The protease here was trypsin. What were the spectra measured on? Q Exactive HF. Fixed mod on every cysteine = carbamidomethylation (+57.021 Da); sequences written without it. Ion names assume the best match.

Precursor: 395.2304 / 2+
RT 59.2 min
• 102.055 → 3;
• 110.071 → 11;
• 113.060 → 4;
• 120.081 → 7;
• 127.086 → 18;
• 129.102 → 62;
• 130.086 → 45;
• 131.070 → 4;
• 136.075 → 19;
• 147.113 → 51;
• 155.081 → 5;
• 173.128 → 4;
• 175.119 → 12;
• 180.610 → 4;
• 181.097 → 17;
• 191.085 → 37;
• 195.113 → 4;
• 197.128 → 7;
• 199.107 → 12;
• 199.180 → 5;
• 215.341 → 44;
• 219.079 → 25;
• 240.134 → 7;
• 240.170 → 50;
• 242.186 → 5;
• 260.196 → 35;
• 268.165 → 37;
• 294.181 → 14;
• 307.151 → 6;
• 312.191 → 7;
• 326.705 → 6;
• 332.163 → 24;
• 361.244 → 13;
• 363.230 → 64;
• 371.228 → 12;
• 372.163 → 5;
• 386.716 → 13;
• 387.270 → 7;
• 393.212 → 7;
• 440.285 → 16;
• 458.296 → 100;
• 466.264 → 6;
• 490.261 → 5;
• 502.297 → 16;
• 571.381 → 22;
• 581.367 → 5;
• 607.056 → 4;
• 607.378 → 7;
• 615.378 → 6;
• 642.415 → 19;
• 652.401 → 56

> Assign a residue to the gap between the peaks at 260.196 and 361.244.
The step is 101.048; threonine (T) has residue mass 101.048 and matches it.

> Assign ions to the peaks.
458.296 y4, 363.230 precursor-CH4SO^2, 129.102 y1-H2O, 147.113 y1, 130.086 y1-NH3, 268.165 b3-CH4SO, 191.085 a2, 260.196 y2, 219.079 b2, 332.163 b3, 571.381 y5, 642.415 y6, 181.097 internal PT-H2O, 440.285 y4-H2O, 294.181 internal LPT-H2O, 386.716 precursor-NH3^2, 361.244 y3, 199.107 internal PT, 312.191 internal LPT, 466.264 b5-CH4SO, 155.081 b2-CH4SO, 242.186 y2-H2O

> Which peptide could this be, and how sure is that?
M[Oxidation]ALPTIK
Match confidence: high, 99%
Could also be: none

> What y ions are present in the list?
y1, y2, y3, y4, y5 and y6.

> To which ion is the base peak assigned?
The m/z 458.296 peak is y4, meaning the last 4 residues (PTIK), charge 1+.

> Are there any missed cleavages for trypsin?
It has none.